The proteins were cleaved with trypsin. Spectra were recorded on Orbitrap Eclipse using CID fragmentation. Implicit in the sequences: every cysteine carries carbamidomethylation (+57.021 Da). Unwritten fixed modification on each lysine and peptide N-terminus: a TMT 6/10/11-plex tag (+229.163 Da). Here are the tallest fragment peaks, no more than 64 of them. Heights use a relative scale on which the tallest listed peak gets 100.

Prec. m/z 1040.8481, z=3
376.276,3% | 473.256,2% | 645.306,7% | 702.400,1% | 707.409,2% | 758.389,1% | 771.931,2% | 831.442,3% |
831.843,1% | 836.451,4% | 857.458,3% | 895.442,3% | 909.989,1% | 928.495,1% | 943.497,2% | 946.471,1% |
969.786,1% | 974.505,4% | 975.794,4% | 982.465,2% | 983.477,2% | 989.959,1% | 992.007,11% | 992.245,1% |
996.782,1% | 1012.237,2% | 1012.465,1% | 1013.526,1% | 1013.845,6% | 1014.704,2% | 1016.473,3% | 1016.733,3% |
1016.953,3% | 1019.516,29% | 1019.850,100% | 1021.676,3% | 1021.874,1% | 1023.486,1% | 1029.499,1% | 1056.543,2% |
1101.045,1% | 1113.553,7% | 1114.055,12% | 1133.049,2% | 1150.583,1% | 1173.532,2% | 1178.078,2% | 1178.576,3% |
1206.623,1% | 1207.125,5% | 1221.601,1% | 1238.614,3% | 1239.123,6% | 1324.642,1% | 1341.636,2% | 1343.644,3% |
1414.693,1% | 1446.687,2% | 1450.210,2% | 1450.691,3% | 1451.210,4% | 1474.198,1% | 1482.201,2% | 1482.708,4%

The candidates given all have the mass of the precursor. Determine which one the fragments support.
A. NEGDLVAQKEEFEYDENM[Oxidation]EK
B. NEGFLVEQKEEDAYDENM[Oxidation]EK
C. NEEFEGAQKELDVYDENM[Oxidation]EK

Option A.

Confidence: very high
Fragment assignments: 376.276: y1; 473.256: b2; 645.306: b4; 702.400: y4-CH4SO; 707.409: b9^2; 758.389: b5; 771.931: b10^2; 831.442: y5-CH4SO; 836.451: b11^2; 857.458: b6; 895.442: y5; 909.989: b12^2; 928.495: b7; 946.471: y6-CH4SO; 974.505: b13^2; 1019.516: precursor-CH4SO^3; 1019.850: precursor-CH4SO^3 13C; 1113.553: b15^2; 1114.055: b15^2 13C; 1173.532: y7; 1178.078: b16^2; 1178.576: b16^2 13C; 1206.623: y16-CH4SO^2; 1238.614: y16^2; 1239.123: y16^2 13C; 1324.642: y18^2